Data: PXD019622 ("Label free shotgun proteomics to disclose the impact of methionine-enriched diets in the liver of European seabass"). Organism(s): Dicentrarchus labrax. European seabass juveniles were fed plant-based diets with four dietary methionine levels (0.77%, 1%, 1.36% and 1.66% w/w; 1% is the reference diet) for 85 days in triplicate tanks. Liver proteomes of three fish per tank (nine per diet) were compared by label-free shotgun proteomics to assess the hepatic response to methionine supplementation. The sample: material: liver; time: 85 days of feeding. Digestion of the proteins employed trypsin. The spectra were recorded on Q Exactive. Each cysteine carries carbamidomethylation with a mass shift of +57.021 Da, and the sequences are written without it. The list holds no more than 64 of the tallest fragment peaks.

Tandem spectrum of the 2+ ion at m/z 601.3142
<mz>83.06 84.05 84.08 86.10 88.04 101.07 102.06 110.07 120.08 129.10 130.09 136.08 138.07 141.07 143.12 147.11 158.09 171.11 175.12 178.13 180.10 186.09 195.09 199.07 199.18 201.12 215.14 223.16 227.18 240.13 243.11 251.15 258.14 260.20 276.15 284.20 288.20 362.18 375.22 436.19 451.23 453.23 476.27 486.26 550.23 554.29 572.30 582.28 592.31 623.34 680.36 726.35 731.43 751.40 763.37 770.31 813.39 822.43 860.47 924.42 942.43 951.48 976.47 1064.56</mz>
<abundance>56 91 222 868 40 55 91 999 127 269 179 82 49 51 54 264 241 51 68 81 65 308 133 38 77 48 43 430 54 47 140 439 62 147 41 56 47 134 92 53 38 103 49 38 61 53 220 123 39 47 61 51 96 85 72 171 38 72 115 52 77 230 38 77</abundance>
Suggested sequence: HLEAAGFSELK, 0.99
Molecular formula: C54H84N14O17
Explained intensity: 62%
Backbone bonds with an ion: 10 of 10
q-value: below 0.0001
From protein: Methyltransferase type 11 domain-containing protein (A0A8P4K567)
Location: 244-254
Precursor neutral mass: 1200.614 Da
Order not fixed by the main ion series: none
Fragment matches: {"Imm-E-H2O": 84.05, "Imm-K-NH3": 84.08, "Imm-L/I": 86.10, "Imm-E": 102.06, "Imm-H": 110.07, "Imm-F": 120.08, "y1-H2O": 129.10, "y1-NH3": 130.09, "y1": 147.11, "a2": 223.16, "b2": 251.15, "y2": 260.20, "b3-H2O": 362.18, "b4": 451.23, "y4": 476.27, "precursor-H2O²⁺": 592.31, "y5": 623.34, "y6": 680.36, "b7": 726.35, "y7": 751.40, "b8": 813.39, "y8": 822.43, "b9-H2O": 924.42, "b9": 942.43, "y9": 951.48, "y10": 1064.56}